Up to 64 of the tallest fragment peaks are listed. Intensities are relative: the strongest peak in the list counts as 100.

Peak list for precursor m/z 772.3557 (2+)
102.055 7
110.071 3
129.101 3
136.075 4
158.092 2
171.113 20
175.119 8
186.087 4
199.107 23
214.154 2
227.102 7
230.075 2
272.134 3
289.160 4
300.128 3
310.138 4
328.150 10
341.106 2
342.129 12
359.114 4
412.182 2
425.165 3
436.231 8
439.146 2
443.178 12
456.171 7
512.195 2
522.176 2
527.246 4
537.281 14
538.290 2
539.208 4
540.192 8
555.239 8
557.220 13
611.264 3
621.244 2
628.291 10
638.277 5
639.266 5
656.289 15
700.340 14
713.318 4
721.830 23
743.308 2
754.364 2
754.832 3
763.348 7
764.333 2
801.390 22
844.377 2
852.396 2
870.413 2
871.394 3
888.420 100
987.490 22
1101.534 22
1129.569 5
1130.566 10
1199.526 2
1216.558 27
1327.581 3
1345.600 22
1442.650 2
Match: TPEDNVSTYTFNR
Confidence in the match: almost certain
Modified residues: none; Calculated mass: 1542.6951 Da; Precursor error: +1.2 ppm; Bond coverage: 12 of 12; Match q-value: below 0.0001; Stretches of unproven order: none
Fragment annotation: 102.055 is Imm-E, 136.075 is Imm-Y, 158.092 is y1-NH3+, 171.113 is a2+, 175.119 is y1+, 199.107 is b2+, 227.102 is int PE, 230.075 is int DN, 272.134 is y2-NH3+, 289.160 is y2+, 310.138 is b3-H2O+, 328.150 is b3+, 342.129 is int PED, 425.165 is b4-H2O+, 436.231 is y3+, 443.178 is b4+, 456.171 is int PEDN, 537.281 is y4+, 539.208 is b5-H2O+, 540.192 is b5-NH3+, 555.239 is int PEDNV, 557.220 is b5+, 628.291 is a6+, 638.277 is b6-H2O+, 639.266 is b6-NH3+, 656.289 is b6+, 700.340 is y5+, 713.318 is y12-NH3++, 721.830 is y12++, 763.348 is p-H2O++, 801.390 is y6+, 870.413 is y7-H2O+, 871.394 is y7-NH3+, 888.420 is y7+, 987.490 is y8+, 1101.534 is y9+, 1199.526 is y10-NH3+, 1216.558 is y10+, 1327.581 is y11-H2O+, 1345.600 is y11+, 1442.650 is y12+

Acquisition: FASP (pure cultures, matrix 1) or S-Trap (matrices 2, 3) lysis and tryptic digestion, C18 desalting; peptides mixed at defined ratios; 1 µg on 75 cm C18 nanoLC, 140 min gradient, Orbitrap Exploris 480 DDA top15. Enzyme: trypsin. These are HCD spectra acquired on Orbitrap Exploris 480.